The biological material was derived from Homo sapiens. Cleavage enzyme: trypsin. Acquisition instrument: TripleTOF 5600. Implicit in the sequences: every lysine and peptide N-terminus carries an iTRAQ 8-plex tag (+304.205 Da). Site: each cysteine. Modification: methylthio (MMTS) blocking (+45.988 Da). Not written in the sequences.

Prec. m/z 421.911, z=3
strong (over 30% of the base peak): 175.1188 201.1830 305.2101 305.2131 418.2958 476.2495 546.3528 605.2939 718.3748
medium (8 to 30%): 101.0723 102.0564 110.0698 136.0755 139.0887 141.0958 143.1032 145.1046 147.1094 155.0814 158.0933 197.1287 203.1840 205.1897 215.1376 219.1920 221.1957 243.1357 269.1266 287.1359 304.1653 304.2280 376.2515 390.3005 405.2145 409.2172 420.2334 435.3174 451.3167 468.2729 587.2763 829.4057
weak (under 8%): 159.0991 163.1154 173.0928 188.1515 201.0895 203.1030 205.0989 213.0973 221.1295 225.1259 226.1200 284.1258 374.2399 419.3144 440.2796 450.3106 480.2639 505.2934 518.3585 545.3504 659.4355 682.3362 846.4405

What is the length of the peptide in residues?
It contains 8 residues.

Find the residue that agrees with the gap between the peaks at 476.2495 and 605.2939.
It works out to 129.0444, which fits glutamate (E) (residue mass 129.0426).

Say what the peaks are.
[(175.1188, "y1 +R"), (304.1653, "y2 +E"), (405.2145, "y3 +T"), (476.2495, "y4 +A"), (605.2939, "y5 +E"), (718.3748, "y6 +L"), (846.4405, "y7 +Q"), (418.2958, "b1 +L"), (546.3528, "b2 +Q"), (659.4355, "b3 +L"), (158.0933, "y1-NH3"), (287.1359, "y2-NH3"), (587.2763, "y5-H2O"), (829.4057, "y7-NH3"), (390.3005, "a1"), (518.3585, "a2"), (101.0723, "Imm-Q"), (102.0564, "Imm-E"), (305.2131, "tag ion")]

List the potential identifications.
LQLEATER 0.99

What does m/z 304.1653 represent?
The signal at m/z 304.1653 is annotated y2: the last 2 residues (ER), charge 1+.

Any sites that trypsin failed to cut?
No.

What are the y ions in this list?
y1, y2, y3, y4, y5, y6 and y7.

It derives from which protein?
Plectin (PLEC, Q15149), residues 1596 to 1603.